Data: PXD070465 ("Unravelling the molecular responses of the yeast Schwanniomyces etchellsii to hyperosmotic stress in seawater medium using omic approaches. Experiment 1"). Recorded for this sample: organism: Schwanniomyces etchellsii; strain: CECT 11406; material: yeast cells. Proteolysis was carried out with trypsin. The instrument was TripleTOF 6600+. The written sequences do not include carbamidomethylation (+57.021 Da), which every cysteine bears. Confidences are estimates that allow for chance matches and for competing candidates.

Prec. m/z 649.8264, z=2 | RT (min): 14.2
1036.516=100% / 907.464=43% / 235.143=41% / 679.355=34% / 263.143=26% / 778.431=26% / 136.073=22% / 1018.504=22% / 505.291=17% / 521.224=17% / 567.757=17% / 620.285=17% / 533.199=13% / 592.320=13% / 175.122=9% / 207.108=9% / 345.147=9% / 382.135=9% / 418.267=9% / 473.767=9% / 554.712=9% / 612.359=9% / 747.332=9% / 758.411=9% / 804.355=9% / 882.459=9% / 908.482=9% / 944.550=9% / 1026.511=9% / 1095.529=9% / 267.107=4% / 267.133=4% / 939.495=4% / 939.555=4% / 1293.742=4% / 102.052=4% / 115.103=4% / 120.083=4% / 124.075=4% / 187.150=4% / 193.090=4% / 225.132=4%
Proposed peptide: YVEEVSSSLTGK (secure, 99%)
Modifications: none | Chemical formula: C56H91N13O22 | Calculated monoisotopic mass: 1297.6402 Da | Mass error: -1.5 ppm | Intensity explained: 67% | Backbone bonds with an ion: 8 of 11 | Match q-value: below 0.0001 | Residues whose order the peaks leave open: Y1-V2, L9-T10, G11-K12
Peaks accounted for: 418.27 is y4, 505.29 is y5, 592.32 is y6, 679.36 is y7, 778.43 is y8, 907.46 is y9, 1036.52 is y10, 263.14 is b2, 521.22 is b4, 620.29 is b5, 1095.53 is b10, 1018.50 is y10-H2O, 235.14 is a2, 136.07 is Y immonium